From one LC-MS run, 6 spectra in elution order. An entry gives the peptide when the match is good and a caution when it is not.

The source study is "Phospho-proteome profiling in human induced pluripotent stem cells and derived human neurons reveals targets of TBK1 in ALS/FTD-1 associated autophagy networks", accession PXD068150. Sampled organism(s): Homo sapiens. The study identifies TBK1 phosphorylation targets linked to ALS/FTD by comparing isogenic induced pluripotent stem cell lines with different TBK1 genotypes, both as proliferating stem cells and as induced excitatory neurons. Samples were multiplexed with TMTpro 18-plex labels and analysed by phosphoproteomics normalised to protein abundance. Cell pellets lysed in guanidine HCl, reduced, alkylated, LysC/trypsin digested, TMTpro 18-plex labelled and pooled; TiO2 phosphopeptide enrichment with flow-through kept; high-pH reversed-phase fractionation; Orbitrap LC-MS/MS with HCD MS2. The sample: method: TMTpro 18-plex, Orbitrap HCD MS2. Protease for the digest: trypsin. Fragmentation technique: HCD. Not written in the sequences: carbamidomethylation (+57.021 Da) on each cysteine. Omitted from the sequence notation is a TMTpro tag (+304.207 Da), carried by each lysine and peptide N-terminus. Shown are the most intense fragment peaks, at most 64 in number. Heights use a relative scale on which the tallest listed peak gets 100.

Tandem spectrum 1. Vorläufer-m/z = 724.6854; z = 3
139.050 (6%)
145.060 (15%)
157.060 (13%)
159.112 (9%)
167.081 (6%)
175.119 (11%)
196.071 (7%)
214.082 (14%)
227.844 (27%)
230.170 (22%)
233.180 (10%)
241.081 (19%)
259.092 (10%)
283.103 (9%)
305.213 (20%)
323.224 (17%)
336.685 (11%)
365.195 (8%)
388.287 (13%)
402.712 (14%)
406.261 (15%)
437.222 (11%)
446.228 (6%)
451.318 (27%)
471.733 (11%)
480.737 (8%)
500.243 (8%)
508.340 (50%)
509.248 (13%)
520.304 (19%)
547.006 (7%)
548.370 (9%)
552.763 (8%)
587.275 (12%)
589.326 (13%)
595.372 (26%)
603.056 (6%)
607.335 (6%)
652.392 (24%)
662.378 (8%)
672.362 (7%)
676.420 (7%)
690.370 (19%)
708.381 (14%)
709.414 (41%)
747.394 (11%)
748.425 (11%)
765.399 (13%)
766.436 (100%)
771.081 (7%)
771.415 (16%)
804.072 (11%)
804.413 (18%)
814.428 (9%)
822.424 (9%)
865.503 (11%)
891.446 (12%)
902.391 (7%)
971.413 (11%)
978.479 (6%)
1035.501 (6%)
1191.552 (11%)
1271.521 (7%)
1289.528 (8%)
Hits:
1) TNSTGGS(ph)SGSSVGGGSGK | moderate, 75%
2) TNST(ph)GGSSGSSVGGGSGK | very low, 15%
Ion assignments (top candidate): 451.318 is y_1, 508.340 is y_2, 595.372 is y_3, 652.392 is y_4, 709.414 is y_5, 766.436 is y_6, 865.503 is y_7, 406.261 is b_1, 520.304 is b_2, 607.335 is b_3, 708.381 is b_4, 765.399 is b_5, 822.424 is b_6, 748.425 is y_6-H2O, 589.326 is b_3-H2O, 690.370 is b_4-H2O, 747.394 is b_5-H2O, 804.413 is b_6-H2O, 891.446 is b_7-H3PO4, 971.413 is b_7-H2O, 978.479 is b_8-H3PO4, 1035.501 is b_9-H3PO4, 1289.528 is b_11-H2O, 145.060 is int. SG, 305.213 is intact tag

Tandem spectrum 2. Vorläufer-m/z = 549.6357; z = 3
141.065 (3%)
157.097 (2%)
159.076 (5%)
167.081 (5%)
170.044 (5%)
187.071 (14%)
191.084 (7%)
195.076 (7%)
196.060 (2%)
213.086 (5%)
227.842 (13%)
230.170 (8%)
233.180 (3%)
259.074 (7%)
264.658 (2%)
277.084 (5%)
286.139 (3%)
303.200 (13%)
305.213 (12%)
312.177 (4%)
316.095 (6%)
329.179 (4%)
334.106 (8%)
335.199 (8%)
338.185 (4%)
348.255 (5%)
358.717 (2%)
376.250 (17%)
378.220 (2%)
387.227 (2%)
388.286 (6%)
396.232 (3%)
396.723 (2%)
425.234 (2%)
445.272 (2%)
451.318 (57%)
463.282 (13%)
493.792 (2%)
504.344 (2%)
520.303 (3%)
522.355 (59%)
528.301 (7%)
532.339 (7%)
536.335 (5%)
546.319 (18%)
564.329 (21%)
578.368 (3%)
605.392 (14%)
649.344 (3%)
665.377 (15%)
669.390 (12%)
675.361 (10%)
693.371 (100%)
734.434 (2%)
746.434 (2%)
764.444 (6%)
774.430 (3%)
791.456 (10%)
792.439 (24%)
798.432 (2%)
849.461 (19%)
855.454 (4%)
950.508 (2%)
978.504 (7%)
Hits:
1) ASTEVGEM(ox)AK | very high, 99%
Formula: C57[13C]14H121N13[15N]4O24S
Monoisotopic mass: 1645.8842 Da
Ion assignments: 451.318 is y_1, 522.355 is y_2, 669.390 is y_3, 335.199 is y_3++, 798.432 is y_4, 855.454 is y_5, 376.250 is b_1, 463.282 is b_2, 564.329 is b_3, 693.371 is b_4, 792.439 is b_5, 849.461 is b_6, 978.504 is b_7, 504.344 is y_2-H2O, 605.392 is y_3-CH4SO, 303.200 is y_3-CH4SO++, 734.434 is y_4-CH4SO, 791.456 is y_5-CH4SO, 445.272 is b_2-H2O, 546.319 is b_3-H2O, 675.361 is b_4-H2O, 774.430 is b_5-H2O, 348.255 is a_1, 536.335 is a_3, 665.377 is a_4, 764.444 is a_5, 950.508 is a_7, 528.301 is precursor-CH4SO+++, 157.097 is int. VG, 159.076 is int. GE-CO, 187.071 is int. GE, 259.074 is int. EM(ox)-H2O, 277.084 is int. EM(ox), 286.139 is int. EVG, 316.095 is int. GEM(ox)-H2O, 334.106 is int. GEM(ox), 305.213 is intact tag

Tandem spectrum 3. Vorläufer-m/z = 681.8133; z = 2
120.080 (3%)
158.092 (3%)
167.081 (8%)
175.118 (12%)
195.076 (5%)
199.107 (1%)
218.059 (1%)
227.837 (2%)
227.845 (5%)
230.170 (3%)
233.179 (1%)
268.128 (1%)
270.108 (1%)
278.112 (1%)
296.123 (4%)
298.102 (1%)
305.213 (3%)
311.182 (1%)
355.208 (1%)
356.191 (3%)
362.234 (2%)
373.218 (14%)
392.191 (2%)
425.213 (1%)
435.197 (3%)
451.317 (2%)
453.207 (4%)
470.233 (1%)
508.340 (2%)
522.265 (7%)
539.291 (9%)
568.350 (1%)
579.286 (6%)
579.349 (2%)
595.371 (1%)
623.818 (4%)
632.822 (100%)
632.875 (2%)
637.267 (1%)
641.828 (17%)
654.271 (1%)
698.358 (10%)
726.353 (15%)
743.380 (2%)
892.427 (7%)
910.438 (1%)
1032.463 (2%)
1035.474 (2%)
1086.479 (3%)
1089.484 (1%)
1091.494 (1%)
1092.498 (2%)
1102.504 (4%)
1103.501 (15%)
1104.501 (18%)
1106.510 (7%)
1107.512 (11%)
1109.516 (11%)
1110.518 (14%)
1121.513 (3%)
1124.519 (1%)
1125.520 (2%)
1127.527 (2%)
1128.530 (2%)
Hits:
1) GCGFPS(ph)PTR | very high, 99%
Formula: C49[13C]7H89N14[15N]2O19PS
Monoisotopic mass: 1361.6124 Da
Ion assignments: 175.118 is y_1, 373.218 is y_3, 637.267 is y_5, 362.234 is b_1, 522.265 is b_2, 579.286 is b_3, 726.353 is b_4, 158.092 is y_1-NH3, 355.208 is y_3-H2O, 356.191 is y_3-NH3, 539.291 is y_5-H3PO4, 743.380 is y_7-H3PO4, 892.427 is b_6-H3PO4, 698.358 is a_4, 632.822 is precursor-H3PO4++, 199.107 is int. PT, 218.059 is int. CG, 120.080 is immonium F, 305.213 is intact tag

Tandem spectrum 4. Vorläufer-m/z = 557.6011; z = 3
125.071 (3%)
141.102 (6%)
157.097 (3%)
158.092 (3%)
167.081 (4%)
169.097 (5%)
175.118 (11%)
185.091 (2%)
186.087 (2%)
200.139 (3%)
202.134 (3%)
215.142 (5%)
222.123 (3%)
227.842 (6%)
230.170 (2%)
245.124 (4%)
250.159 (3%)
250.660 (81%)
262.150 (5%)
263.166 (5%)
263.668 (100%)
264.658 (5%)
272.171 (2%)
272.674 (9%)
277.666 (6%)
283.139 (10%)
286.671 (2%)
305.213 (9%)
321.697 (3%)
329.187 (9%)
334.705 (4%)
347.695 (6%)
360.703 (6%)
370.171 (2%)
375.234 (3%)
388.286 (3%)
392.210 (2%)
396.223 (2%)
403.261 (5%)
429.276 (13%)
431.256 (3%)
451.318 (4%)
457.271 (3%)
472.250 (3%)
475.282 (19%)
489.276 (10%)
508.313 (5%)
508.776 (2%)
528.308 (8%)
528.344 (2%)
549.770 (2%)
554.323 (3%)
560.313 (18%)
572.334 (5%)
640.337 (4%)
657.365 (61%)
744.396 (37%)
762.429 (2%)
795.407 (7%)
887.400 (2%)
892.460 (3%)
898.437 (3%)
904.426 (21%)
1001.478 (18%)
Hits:
1) TS(ph)PPCSPANLSR | high, 85%
2) T(ph)SPPCSPANLSR | very low, 10%
Formula: C60[13C]7H113N18[15N]2O25PS
Monoisotopic mass: 1669.7820 Da
Ion assignments (top candidate): 175.118 is y_1, 262.150 is y_2, 375.234 is y_3, 489.276 is y_4, 560.313 is y_5, 657.365 is y_6, 329.187 is y_6++, 744.396 is y_7, 904.426 is y_8, 1001.478 is y_9, 549.770 is y_10++, 158.092 is y_1-NH3, 245.124 is y_2-NH3, 472.250 is y_4-NH3, 640.337 is y_6-NH3, 887.400 is y_8-NH3, 475.282 is b_2-H3PO4, 572.334 is b_3-H3PO4, 283.139 is int. PAN, 370.171 is int. SPAN, 396.223 is int. PANL, 305.213 is intact tag

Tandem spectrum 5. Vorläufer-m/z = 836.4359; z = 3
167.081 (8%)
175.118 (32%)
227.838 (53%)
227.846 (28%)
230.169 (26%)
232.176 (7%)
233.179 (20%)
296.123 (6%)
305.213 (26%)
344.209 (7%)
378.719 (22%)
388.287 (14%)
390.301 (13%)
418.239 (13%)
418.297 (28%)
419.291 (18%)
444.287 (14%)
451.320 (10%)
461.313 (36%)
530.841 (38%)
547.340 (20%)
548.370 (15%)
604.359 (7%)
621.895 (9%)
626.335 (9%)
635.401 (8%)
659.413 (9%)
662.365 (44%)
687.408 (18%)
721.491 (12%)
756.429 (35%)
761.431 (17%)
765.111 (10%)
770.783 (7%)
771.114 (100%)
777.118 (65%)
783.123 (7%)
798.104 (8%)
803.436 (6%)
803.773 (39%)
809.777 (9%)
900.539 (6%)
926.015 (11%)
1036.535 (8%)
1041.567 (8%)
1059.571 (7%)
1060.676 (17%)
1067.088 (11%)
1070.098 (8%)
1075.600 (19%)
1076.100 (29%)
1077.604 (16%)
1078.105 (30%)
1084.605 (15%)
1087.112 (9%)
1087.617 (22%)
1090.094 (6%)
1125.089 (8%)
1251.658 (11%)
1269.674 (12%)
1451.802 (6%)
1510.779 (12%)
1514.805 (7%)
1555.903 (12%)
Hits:
1) RPES(ph)PSEIS(ph)PIKGSVR | high, 85%
Formula: C90[13C]14H179N25[15N]4O37P2
Monoisotopic mass: 2506.2843 Da
Ion assignments: 175.118 is y_1, 418.239 is y_4, 1060.676 is y_7, 530.841 is y_7++, 461.313 is b_1, 687.408 is b_3, 344.209 is b_3++, 621.895 is y_9-H3PO4++, 662.365 is y_9-NH3++, 1555.903 is y_12-H3PO4, 756.429 is b_4-H3PO4, 378.719 is b_4-H3PO4++, 659.413 is a_3, 803.773 is precursor-H3PO4+++, 305.213 is intact tag

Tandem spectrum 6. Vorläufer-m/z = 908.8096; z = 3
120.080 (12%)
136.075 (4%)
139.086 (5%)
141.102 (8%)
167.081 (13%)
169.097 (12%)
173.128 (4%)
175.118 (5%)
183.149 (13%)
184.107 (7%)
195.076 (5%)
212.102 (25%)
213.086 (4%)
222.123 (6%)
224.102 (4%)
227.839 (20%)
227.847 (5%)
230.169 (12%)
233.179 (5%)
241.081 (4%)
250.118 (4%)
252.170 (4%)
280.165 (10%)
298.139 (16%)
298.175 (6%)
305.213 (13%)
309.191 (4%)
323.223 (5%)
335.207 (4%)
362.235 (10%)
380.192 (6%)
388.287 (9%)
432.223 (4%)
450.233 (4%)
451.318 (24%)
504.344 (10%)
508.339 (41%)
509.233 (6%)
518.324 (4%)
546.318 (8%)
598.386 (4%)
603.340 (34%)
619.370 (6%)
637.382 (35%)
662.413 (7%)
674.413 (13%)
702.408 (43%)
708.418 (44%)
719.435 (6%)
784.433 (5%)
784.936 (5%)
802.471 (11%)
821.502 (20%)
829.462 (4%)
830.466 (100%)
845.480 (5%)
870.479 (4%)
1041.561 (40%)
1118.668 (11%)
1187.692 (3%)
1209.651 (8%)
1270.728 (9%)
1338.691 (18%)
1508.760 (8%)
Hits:
1) GPSGVQPNPAETS(ph)PISLAEGK | high, 90%
2) GPSGVQPNPAET(ph)SPISLAEGK | very low, 5%
Formula: C103[13C]14H193N26[15N]4O41P
Monoisotopic mass: 2723.4028 Da
Ion assignments (top candidate): 451.318 is y_1, 508.339 is y_2, 637.382 is y_3, 708.418 is y_4, 821.502 is y_5, 1118.668 is y_8, 362.235 is b_1, 546.318 is b_3, 603.340 is b_4, 702.408 is b_5, 830.466 is b_6, 1041.561 is b_8, 1209.651 is b_10, 1338.691 is b_11, 619.370 is y_3-H2O, 1187.692 is y_9-H3PO4, 1508.760 is b_13-H3PO4, 518.324 is a_3, 674.413 is a_5, 802.471 is a_6, 141.102 is int. PA-CO, 169.097 is int. PA, 184.107 is int. PN-CO, 212.102 is int. PN, 280.165 is int. PIS-H2O, 298.139 is int. PAE, 298.175 is int. PIS, 380.192 is int. PNPA, 509.233 is int. PNPAE, 305.213 is intact tag